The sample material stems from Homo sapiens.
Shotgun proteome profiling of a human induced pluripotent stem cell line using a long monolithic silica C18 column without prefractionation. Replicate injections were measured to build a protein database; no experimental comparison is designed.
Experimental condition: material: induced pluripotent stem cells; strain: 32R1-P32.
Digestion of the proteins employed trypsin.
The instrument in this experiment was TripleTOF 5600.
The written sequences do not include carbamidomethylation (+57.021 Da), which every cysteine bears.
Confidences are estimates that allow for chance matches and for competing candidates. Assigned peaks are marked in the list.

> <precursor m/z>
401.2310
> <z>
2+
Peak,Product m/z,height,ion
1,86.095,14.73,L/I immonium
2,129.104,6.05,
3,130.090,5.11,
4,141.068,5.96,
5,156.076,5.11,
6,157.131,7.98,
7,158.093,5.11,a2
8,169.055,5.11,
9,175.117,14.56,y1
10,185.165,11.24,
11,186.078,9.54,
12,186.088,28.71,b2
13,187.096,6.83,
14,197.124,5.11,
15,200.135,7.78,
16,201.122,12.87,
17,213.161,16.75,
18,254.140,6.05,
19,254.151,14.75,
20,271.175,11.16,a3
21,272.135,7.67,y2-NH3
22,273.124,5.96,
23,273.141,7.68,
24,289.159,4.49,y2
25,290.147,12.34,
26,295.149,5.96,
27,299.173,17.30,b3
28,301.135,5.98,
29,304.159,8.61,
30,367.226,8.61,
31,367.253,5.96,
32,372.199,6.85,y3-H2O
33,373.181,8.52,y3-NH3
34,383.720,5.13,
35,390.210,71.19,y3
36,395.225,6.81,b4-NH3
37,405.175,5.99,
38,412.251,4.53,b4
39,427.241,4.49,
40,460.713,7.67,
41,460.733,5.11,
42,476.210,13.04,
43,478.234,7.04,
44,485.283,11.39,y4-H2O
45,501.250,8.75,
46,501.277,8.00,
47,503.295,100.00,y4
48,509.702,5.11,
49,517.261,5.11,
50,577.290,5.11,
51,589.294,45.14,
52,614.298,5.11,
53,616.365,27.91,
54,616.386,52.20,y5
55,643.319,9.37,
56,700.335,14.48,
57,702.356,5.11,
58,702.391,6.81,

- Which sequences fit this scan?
  ANILTNR (0.95)

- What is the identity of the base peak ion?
  m/z 503.295 represents y4, namely the last 4 residues (LTNR), charge 1+.

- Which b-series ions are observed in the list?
  b2, b3 and b4.

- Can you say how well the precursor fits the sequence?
  With a calculated m/z of 401.2325, the error comes to -3.7 ppm.

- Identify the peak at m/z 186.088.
  The peak at m/z 186.088 is b2: the first 2 residues (AN), charge 1+.